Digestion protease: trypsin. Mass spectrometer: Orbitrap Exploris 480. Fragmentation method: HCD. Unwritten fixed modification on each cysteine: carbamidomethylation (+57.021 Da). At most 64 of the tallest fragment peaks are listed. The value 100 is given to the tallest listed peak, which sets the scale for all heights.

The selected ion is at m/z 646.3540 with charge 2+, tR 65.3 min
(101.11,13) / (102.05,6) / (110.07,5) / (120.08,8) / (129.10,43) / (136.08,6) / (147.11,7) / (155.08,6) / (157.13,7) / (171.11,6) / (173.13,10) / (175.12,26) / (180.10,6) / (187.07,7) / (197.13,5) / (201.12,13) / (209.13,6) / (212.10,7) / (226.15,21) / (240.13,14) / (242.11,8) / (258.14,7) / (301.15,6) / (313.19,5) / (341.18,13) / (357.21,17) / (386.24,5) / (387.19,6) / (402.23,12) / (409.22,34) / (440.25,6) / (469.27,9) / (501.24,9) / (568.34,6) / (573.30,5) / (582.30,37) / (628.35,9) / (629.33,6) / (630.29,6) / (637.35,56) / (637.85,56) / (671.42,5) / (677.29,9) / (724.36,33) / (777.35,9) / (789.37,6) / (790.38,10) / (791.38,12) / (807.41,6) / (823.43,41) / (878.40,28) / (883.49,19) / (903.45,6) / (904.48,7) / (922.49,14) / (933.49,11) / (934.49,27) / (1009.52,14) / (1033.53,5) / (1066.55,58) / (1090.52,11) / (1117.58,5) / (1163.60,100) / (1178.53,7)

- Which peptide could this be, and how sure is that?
  KPGSVVSLDSFR
Match probability: 99%
Runners-up: nothing close

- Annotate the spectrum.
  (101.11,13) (a1) / (102.05,6) (unknown) / (110.07,5) (unknown) / (120.08,8) (imm(F)) / (129.10,43) (unknown) / (136.08,6) (unknown) / (147.11,7) (unknown) / (155.08,6) (PG internal) / (157.13,7) (unknown) / (171.11,6) (unknown) / (173.13,10) (SL-CO internal) / (175.12,26) (y1) / (180.10,6) (unknown) / (187.07,7) (unknown) / (197.13,5) (unknown) / (201.12,13) (SL internal) / (209.13,6) (b2-NH3) / (212.10,7) (unknown) / (226.15,21) (b2) / (240.13,14) (unknown) / (242.11,8) (PGS internal) / (258.14,7) (unknown) / (301.15,6) (unknown) / (313.19,5) (unknown) / (341.18,13) (PGSV internal) / (357.21,17) (unknown) / (386.24,5) (unknown) / (387.19,6) (unknown) / (402.23,12) (unknown) / (409.22,34) (y3) / (440.25,6) (PGSVV internal) / (469.27,9) (b5) / (501.24,9) (unknown) / (568.34,6) (b6) / (573.30,5) (y11-H2O++) / (582.30,37) (y11++) / (628.35,9) (unknown) / (629.33,6) (unknown) / (630.29,6) (unknown) / (637.35,56) (precursor-H2O++) / (637.85,56) (precursor-NH3++) / (671.42,5) (unknown) / (677.29,9) (unknown) / (724.36,33) (y6) / (777.35,9) (unknown) / (789.37,6) (unknown) / (790.38,10) (unknown) / (791.38,12) (unknown) / (807.41,6) (unknown) / (823.43,41) (y7) / (878.40,28) (unknown) / (883.49,19) (b9) / (903.45,6) (unknown) / (904.48,7) (y8-H2O) / (922.49,14) (y8) / (933.49,11) (unknown) / (934.49,27) (unknown) / (1009.52,14) (y9) / (1033.53,5) (unknown) / (1066.55,58) (y10) / (1090.52,11) (unknown) / (1117.58,5) (b11) / (1163.60,100) (y11) / (1178.53,7) (unknown)

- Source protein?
  Stringent starvation protein B (RL3257, Q1ME81, Rhizobium johnstonii), residues 157 to 168; it is shared, with other genes numbering 8.

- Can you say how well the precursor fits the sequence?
  That is an error of +0.2 ppm, since the calculated m/z is 646.3539.

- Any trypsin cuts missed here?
  Zero.

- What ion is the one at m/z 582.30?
  The peak at m/z 582.30 is y11++: the last 11 residues (PGSVVSLDSFR), charge 2+.